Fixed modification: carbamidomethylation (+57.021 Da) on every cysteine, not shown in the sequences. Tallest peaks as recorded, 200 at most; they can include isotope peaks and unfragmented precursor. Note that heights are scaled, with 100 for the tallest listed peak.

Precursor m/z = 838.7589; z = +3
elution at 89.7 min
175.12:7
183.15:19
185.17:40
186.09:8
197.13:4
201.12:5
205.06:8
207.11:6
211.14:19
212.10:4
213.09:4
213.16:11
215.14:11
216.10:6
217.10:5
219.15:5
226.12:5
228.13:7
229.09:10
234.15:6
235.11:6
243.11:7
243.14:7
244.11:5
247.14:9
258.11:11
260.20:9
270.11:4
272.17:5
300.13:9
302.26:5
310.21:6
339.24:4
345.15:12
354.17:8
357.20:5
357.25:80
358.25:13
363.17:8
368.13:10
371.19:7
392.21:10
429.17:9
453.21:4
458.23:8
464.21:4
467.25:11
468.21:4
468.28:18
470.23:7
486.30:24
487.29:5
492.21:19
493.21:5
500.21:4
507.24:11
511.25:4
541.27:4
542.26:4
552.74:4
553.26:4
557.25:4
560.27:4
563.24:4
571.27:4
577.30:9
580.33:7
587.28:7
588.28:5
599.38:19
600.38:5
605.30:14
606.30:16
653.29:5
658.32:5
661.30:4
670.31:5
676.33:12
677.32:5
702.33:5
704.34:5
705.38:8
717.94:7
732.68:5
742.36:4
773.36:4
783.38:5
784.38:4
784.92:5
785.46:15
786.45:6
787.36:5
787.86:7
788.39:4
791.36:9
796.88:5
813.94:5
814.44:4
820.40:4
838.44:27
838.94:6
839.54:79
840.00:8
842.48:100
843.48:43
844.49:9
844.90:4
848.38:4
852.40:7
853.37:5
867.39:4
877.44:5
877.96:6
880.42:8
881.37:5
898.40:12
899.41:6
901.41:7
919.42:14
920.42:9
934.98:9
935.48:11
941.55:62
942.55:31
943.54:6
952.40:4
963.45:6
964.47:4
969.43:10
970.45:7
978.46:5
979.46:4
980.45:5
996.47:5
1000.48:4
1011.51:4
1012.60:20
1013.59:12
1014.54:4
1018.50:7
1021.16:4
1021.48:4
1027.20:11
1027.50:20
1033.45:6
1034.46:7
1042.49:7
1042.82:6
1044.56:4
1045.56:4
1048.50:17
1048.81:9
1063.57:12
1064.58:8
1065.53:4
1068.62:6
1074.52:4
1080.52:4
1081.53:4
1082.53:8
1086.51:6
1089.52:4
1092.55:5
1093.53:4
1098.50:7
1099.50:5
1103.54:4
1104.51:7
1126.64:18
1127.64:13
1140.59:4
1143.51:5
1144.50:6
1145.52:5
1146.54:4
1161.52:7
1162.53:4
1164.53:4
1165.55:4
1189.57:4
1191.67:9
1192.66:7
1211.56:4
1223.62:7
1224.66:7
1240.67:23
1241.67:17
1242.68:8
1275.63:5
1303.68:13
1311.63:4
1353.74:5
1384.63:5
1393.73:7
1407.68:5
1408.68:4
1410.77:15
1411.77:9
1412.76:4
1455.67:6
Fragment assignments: 260.20 -> y(2) | 357.25 -> y(3) | 486.30 -> y(4) | 599.38 -> y(5) | 785.46 -> y(6) | 842.48 -> y(7) | 941.55 -> y(8) | 1012.60 -> y(9) | 1126.64 -> y(10) | 1240.67 -> y(11) | 1410.77 -> y(13) | 1140.59 -> y(22)++ | 235.11 -> b(2) | 363.17 -> b(3) | 492.21 -> b(4) | 605.30 -> b(5) | 676.33 -> b(6) | 791.36 -> b(7) | 848.38 -> b(8) | 919.42 -> b(9) | 1104.51 -> b(11) | 1161.52 -> b(12) | 339.24 -> y(3)-H2O | 468.28 -> y(4)-H2O | 587.28 -> b(5)-H2O | 658.32 -> b(6)-H2O | 901.41 -> b(9)-H2O | 1143.51 -> b(12)-H2O | 1144.50 -> b(12)-NH3 | 207.11 -> a(2) | 464.21 -> a(4) | 577.30 -> a(5) | 183.15 -> internal PI-CO | 186.09 -> internal AN | 211.14 -> internal PI | 215.14 -> internal EL-CO | 216.10 -> internal SQ | 228.13 -> internal LN | 229.09 -> internal NN | 243.11 -> internal GAN | 243.14 -> internal EL | 244.11 -> internal GW | 258.11 -> internal QE | 300.13 -> internal NNA | 371.19 -> internal QEL | 458.23 -> internal SQEL | 358.25 -> y(3) M+1 | 487.29 -> y(4) M+1 | 493.21 -> b(4) M+1 | 600.38 -> y(5) M+1 | 843.48 -> y(7) M+1 | 844.49 -> y(7) M+2 | 920.42 -> b(9) M+1 | 942.55 -> y(8) M+1 | 1013.59 -> y(9) M+1 | 1127.64 -> y(10) M+1 | 1162.53 -> b(12) M+1 | 1241.67 -> y(11) M+1 | 1242.68 -> y(11) M+2 | 1411.77 -> y(13) M+1
Proposed peptide: FSQELADGANAGLNNAVGWLEPIK [confident]
Modified residues: none
Calculated monoisotopic mass: 2513.2551 Da
Precursor mass error: -0.1 ppm
Share of listed intensity explained: 47%
Bond coverage: 20 of 23
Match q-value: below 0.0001
From protein: Cytochrome c peroxidase, mitochondrial (Esi_0009_0009, D8LTK5)
Location: 142-165
Protein's organism: Ectocarpus siliculosus
Order taken from the database: F1-S2, N10-A11, I23-K24

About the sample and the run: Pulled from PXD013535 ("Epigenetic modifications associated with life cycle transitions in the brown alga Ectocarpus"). Source organism: Ectocarpus siliculosus. Conditions of this sample: strain: Ec32; material: histones from isolated nuclei; extract: acid-extracted histones, SDS-PAGE gel band, protease digest. Proteins were digested with trypsin. Mass spectrometer Q Exactive HF-X, fragmentation HCD.